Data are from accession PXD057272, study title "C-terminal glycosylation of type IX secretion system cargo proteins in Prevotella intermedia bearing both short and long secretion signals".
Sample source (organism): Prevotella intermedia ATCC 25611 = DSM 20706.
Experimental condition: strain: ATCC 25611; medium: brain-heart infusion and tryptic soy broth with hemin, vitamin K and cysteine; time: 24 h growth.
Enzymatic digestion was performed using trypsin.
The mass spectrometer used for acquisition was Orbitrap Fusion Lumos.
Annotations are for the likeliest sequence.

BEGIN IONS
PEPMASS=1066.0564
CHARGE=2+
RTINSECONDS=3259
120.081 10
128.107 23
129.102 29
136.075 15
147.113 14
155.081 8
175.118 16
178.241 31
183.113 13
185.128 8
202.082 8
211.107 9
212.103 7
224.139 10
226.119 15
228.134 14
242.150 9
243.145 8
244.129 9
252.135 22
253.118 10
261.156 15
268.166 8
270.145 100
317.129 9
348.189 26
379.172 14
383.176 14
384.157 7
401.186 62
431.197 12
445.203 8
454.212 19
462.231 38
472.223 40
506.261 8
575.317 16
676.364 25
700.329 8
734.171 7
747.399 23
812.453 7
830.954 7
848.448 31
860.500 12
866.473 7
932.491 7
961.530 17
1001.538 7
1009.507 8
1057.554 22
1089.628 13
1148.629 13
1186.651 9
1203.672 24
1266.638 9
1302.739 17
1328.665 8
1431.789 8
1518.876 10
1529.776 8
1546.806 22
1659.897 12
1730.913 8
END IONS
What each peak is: [(147.11, "y1 +K"), (261.16, "y2 +N"), (348.19, "y3 +S"), (462.23, "y4 +N"), (575.32, "y5 +L"), (676.36, "y6 +T"), (747.40, "y7 +A"), (848.45, "y8 +T"), (961.53, "y9 +L"), (1089.63, "y10 +K"), (1203.67, "y11 +N"), (1302.74, "y12 +V"), (1431.79, "y13 +E"), (1546.81, "y14 +D"), (1659.90, "y15 +L"), (1730.91, "y16 +A"), (270.15, "b2 +[Acetyl]-LN"), (401.19, "b3 +M"), (472.22, "b4 +A"), (700.33, "b6 +LD"), (129.10, "y1-18"), (243.15, "y2-18"), (244.13, "y2-17"), (445.20, "y4-17"), (1186.65, "y11-17"), (1529.78, "y14-17"), (252.14, "b2-18"), (253.12, "b2-17"), (383.18, "b3-18"), (384.16, "b3-17"), (454.21, "b4-18"), (1266.64, "b11-17"), (128.11, "a1"), (242.15, "a2"), (1057.55, "precursor-17(2+)"), (185.13, "internal AL"), (202.08, "internal NS"), (228.13, "internal LN"), (317.13, "internal NMA"), (431.20, "internal MALD")]
Best hit: [Acetyl]-LNMALDEVNKLTATLNSNK - moderate, 80%